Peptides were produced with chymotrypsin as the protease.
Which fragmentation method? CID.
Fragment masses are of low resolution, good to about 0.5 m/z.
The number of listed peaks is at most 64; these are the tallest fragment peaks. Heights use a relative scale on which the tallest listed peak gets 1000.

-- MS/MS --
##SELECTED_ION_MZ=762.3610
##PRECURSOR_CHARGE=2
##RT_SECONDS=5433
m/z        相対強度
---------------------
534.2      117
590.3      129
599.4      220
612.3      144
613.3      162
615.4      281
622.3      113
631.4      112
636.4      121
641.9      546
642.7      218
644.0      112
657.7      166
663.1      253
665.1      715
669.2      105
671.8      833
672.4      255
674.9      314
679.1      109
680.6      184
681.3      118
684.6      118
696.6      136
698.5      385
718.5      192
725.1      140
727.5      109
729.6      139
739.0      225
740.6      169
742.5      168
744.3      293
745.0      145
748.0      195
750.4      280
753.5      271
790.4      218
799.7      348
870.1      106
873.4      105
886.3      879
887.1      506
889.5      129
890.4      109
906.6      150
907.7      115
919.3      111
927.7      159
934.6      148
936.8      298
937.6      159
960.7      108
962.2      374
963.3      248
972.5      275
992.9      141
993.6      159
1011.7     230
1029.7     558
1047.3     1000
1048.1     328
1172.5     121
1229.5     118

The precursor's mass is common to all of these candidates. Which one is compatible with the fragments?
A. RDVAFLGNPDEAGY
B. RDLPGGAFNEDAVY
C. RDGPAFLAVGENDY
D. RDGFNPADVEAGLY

It's D: RDGFNPADVEAGLY. A count of matched b and y ions gives 2 for A, 3 for B, 4 for C and 9 for D.

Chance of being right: 99%
Explained peaks: 671.8 (b13++) | 972.5 (b9) | 753.5 (prec-H2O++) | 934.6 (y9) | 590.3 (b5) | 1172.5 (b11) | 1229.5 (b12) | 534.2 (y5-H2O) | 873.4 (b8) | 669.2 (b6-H2O)